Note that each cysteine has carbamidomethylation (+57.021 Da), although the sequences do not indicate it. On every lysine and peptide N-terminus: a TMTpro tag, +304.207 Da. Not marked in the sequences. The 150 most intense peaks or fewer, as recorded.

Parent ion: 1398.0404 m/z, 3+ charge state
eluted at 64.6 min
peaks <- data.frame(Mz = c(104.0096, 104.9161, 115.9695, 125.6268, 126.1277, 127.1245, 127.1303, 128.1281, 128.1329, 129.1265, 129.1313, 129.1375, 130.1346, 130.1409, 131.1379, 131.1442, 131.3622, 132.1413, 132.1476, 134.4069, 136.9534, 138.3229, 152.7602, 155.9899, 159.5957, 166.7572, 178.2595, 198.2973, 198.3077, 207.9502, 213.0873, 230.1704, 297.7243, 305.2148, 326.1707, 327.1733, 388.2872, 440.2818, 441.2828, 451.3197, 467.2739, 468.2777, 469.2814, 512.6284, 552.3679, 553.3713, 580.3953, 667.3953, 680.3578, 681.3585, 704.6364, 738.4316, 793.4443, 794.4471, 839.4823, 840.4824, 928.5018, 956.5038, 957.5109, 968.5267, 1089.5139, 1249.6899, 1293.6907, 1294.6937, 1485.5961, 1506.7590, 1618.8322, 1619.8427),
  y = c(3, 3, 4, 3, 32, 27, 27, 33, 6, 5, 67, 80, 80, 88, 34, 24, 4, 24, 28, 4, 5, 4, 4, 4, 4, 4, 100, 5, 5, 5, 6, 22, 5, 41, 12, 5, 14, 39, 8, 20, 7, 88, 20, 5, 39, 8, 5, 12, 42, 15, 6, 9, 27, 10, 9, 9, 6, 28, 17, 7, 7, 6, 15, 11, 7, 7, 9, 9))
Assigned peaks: y1 +K 451.3197; y2 +T 552.3679; y3 +D 667.3953; y4 +A 738.4316; y5 +T 839.4823; y6 +E 968.5267; y9 +PVE 1293.6907; b1 +Y 468.2777; b3 +PD 680.3578; b4 +L 793.4443; b5 +Y 956.5038; a1 440.2818; internal-PD 213.0873; internal-PDL 326.1707; tag ion 305.2148; tag reporter 126.1277; tag reporter 127.1245; tag reporter 127.1303; tag reporter 128.1281; tag reporter 128.1329; tag reporter 129.1265; tag reporter 129.1313; tag reporter 129.1375; tag reporter 130.1346; tag reporter 130.1409; tag reporter 131.1379; tag reporter 131.1442; tag reporter 132.1413; tag reporter 132.1476; internal-PDL+i 327.1733; a1+i 441.2828; b1+i 469.2814; y2+i 553.3713; b3+i 681.3585; b4+i 794.4471; y5+i 840.4824; b5+i 957.5109; y9+i 1294.6937
ID: YPDLYPQDEEEEEEAKPVEPVEETADTK - 0.90
Mods: only the fixed ones
Molecular formula: C166[13C]21H286N34[15N]6O67
Theoretical neutral mass: 4191.0729 Da
Error: +6.3 ppm
Backbone bonds with an ion: 11 of 27
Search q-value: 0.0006
Protein's organism: Mus musculus
Precursor neutral mass: 4191.099 Da

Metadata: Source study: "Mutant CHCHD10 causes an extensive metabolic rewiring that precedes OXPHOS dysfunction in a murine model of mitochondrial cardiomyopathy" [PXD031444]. Organism: Mus musculus. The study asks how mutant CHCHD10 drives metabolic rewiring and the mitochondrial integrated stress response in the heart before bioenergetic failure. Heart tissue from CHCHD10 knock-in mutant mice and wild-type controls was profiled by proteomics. The sample: material: heart. The digestion used trypsin. Note that the data were acquired on Orbitrap Fusion Lumos with HCD fragmentation.